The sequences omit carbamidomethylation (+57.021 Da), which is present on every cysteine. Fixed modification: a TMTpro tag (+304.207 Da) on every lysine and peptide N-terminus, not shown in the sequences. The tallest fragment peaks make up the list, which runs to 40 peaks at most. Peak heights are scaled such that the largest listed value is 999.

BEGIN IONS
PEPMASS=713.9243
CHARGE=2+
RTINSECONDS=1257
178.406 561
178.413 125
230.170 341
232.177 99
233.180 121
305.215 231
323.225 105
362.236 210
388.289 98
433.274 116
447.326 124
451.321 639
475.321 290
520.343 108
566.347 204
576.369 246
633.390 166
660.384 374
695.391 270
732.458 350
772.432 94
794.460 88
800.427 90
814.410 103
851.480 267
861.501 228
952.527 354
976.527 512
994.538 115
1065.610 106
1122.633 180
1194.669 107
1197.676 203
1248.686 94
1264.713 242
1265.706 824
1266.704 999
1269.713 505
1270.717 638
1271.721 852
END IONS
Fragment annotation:
- y1, 451.32
- y2, 566.35
- y3, 695.39
- y4, 794.46
- y5, 851.48
- y6, 952.53
- y7, 1065.61
- b1, 362.24
- b2, 475.32
- b3, 576.37
- b4, 633.39
- b5, 732.46
- b6, 861.50
- b7, 976.53
- a2, 447.33
- tag ion, 305.22
Call: GITGVEDK
Estimated probability: 99%
Modified residues: only the fixed ones; Elemental formula: C50[13C]14H109N11[15N]4O20; Theoretical neutral mass: 1425.8324 Da; Bond coverage: 7 of 7; Organism: Homo sapiens; Observed mass: 1425.834 Da; Order not fixed by the main ion series: none

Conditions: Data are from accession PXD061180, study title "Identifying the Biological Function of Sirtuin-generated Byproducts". The specimen is from Homo sapiens. Sample conditions: strain: HCT116; material: cell lysate; extract: soluble fraction after 48-58 °C heat gradient; multiplexed treatments: water control, O-acetyl-ADP-ribose, ADP-ribose, nicotinamide, NAD, AMP (1 mM each). The peptides result from digestion with trypsin. Instrument: Orbitrap Fusion Lumos; fragmentation: HCD.